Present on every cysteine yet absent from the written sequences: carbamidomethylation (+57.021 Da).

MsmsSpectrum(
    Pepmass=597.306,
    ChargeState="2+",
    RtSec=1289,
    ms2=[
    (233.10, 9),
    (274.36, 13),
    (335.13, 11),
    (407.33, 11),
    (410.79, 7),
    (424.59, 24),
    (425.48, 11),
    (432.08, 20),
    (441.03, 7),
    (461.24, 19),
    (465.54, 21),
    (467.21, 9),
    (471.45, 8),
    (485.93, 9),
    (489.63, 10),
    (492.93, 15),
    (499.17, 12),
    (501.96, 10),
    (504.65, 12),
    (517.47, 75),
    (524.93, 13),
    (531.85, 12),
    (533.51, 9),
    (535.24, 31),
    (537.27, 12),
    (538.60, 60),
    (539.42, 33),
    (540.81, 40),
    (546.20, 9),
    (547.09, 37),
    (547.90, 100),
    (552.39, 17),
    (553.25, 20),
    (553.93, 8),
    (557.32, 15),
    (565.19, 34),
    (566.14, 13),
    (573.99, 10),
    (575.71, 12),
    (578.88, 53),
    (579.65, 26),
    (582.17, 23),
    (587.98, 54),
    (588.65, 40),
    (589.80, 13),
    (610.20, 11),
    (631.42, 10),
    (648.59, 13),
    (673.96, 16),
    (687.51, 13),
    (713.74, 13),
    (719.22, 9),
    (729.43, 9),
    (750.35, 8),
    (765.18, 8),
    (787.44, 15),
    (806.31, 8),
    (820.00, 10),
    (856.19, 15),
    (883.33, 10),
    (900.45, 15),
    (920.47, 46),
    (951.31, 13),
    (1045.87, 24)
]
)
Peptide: ICNSALQLM[+15.9949]K [99%]
Formula: C49H88N14O16S2
Theoretical neutral mass: 1192.5944 Da
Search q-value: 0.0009
Source protein: Pyruvate carboxylase (C8U37_10548, A0A2T5IMW3)
Species: Trichococcus patagoniensis
Precursor neutral mass: 1192.597 Da
Order not shown by the fragments: M9-K10
Fragment assignments:
mz,ion
587.98,precursor-H2O²⁺
920.47,y8
540.81,y9²⁺
535.24,y4
900.45,b8
787.44,b7
407.33,y3
883.33,b8-NH3
719.22,y6
546.20,b5
806.31,y7

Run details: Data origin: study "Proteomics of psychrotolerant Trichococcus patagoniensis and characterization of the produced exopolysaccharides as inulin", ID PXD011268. Sample source (organism): Trichococcus patagoniensis. Sample conditions: strain: DSM 18806T; material: cells; treatment: growth at 30 °C; extract: French press lysate, in-gel tryptic digest; fraction: gel slice d. Protease for the digest: trypsin. How were the spectra acquired? On LTQ Orbitrap, using CID. Fragment masses are of low resolution, good to about 0.5 m/z.